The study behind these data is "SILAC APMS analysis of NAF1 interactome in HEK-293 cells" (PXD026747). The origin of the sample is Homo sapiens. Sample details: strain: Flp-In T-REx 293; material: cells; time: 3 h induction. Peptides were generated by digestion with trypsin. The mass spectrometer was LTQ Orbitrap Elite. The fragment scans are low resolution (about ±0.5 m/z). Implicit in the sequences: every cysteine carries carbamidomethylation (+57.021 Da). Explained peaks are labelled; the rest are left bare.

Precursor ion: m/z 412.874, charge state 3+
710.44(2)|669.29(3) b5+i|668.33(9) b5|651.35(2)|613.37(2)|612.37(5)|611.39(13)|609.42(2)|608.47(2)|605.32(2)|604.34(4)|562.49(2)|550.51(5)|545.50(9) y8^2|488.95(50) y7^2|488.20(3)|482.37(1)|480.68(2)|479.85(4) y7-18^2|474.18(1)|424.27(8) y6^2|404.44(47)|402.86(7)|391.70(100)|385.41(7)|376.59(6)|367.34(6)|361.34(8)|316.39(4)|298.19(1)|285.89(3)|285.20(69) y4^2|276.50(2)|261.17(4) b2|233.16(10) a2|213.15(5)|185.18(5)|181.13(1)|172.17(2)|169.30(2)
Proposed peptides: {"M(ox)IEYDPER(+6)R(+6)": "almost certain, 99%"}
Molecular formula: C39[13C]12H81N15O18S; Calculated monoisotopic mass: 1235.6007 Da; Share of listed intensity explained: 39%; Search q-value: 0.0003; Protein: H/ACA ribonucleoprotein complex subunit DKC1 (DKC1, O60832); Protein's organism: Homo sapiens; Measured neutral mass: 1235.600 Da; Order not shown by the fragments: Y4-D5, P6-R9